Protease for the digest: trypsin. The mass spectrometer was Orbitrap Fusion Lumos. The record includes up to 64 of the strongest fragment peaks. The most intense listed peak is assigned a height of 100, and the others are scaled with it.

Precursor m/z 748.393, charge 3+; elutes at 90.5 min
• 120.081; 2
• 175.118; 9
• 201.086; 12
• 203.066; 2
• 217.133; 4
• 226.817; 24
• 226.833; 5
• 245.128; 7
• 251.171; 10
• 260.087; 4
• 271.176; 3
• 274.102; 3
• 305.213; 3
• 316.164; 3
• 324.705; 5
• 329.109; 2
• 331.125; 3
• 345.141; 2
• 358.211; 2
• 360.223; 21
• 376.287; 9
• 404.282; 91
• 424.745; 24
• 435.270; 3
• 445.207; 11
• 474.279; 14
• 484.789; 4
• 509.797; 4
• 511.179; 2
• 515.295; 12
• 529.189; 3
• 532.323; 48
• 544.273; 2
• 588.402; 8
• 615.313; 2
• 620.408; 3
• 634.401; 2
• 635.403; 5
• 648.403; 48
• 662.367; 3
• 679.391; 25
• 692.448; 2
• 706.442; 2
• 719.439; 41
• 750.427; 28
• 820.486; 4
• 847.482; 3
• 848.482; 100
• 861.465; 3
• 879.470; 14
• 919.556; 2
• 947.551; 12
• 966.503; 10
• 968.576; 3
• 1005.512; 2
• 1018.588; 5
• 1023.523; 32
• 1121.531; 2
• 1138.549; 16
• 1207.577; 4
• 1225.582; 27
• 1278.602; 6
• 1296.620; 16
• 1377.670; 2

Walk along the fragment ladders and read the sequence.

The precursor, m/z 748.393 with charge state 3+, has neutral mass 2242.157 Da.

y series from the C-terminal end, starting value H2O + H+ (19.018):
y1 175.118: +156.100 = R
y3 435.270: +260.152 = possibly F + L/I (order not shown)
y4 532.323: +97.053 = P
y5 679.391: +147.068 = F
y6 750.427: +71.036 = A
y7 879.470: +129.043 = E
y8 966.503: +87.033 = S
y9 1023.523: +57.020 = G
y10 1138.549: +115.026 = D
y11 1225.582: +87.033 = S
y12 1296.620: +71.038 = A
From the final y ion to the whole peptide (MH+): 946.54 = unidentified residues

Take a proton (1.007) as the start and read the b series from the N-terminus:
b1 404.282: +403.275 = V with the terminal +304.21
b3 648.403: +244.121 = possibly F + P, or L/I + M (order not shown)
b4 719.439: +71.036 = A
b5 848.482: +129.043 = E
b6 947.551: +99.069 = V
b7 1018.588: +71.037 = A

The steps fix [TMTpro]-V<gap 244.121>AEVASDGSEAFP<gap 260.152>R, where a mass stands for residues that they leave open.

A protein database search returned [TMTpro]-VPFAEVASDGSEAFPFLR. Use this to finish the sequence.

244.121 Da is PF, whose residues add up to 244.121.
260.152 Da is FL, whose residues add up to 260.152.
Total: 2242.159 Da calculated, 2242.157 Da from the precursor.

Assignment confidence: 99%
Ion assignments: 120.081 immonium F; 175.118 y1; 201.086 AE internal; 203.066 SD internal; 217.133 PF-CO internal; 245.128 PF internal; 260.087 SDG internal; 271.176 y2-NH3; 274.102 ASD internal; 305.213 intact tag; 316.164 PFA internal; 331.125 ASDG internal; 345.141 GSEA internal; 358.211 PFL internal; 376.287 a1; 404.282 b1; 435.270 y3; 445.207 PFAE internal; 515.295 y4-NH3; 532.323 y4; 544.273 PFAEV internal; 615.313 PFAEVA internal; 620.408 a3; 648.403 b3; 662.367 y5-NH3; 679.391 y5; 719.439 b4; 750.427 y6; 820.486 a5; 848.482 b5; 861.465 y7-H2O; 879.470 y7; 919.556 a6; 947.551 b6; 966.503 y8; 1005.512 y9-H2O; 1018.588 b7; 1023.523 y9; 1121.531 y10-NH3; 1138.549 y10; 1207.577 y11-H2O; 1225.582 y11; 1278.602 y12-H2O; 1296.620 y12; 1377.670 y13-H2O